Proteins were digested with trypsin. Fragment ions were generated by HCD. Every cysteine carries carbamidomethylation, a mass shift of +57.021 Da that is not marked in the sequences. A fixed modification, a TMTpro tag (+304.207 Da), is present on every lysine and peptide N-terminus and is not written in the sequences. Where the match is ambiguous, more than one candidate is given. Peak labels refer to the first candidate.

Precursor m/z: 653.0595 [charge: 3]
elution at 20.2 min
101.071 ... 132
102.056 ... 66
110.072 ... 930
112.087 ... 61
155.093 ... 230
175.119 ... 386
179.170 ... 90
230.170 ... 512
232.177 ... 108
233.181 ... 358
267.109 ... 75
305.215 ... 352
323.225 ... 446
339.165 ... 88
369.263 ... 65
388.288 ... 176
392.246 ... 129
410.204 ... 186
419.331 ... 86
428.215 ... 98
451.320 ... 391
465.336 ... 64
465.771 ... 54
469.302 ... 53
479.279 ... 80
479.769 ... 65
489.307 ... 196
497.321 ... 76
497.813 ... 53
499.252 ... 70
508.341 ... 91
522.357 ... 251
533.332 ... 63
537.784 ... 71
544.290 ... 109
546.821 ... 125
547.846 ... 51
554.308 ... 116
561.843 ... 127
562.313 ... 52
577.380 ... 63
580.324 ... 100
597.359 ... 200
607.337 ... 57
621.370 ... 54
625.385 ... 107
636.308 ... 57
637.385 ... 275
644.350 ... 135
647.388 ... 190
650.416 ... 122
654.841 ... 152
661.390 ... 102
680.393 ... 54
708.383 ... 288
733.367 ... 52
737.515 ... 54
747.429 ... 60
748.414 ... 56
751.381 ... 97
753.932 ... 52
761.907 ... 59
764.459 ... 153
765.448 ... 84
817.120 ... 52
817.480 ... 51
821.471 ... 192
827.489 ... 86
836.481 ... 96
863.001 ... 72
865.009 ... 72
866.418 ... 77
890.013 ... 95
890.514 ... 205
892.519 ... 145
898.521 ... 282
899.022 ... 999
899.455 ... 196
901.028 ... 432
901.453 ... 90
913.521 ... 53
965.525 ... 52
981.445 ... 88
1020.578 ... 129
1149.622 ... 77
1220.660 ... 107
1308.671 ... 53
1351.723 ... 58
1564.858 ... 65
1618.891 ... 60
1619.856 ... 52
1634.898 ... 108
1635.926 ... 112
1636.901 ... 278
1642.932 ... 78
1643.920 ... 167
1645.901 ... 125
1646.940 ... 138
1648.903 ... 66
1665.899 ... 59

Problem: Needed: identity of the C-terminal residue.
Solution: K (lysine).

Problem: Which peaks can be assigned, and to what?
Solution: 451.320 [y1], 522.357 [y2], 650.416 [y3], 764.459 [y4], 892.519 [y5], 1020.578 [y7], 1149.622 [y8], 1220.660 [y9], 737.515 [b1], 369.263 [b1^2], 469.302 [b3^2], 497.813 [b4^2], 533.332 [b5^2], 597.359 [b6^2], 753.932 [b9^2], 747.429 [y4-NH3], 647.388 [prec-NH3^3], 101.071 [imm. Q], 102.056 [imm. E], 305.215 [tag ion]

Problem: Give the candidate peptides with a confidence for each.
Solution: KAEGAQNQAK 0.99

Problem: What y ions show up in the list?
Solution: y1, y2, y3, y4, y5, y7, y8 and y9.

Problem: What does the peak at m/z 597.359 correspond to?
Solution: m/z 597.359 corresponds to b6^2, i.e. the first 6 residues (KAEGAQ), charge 2+.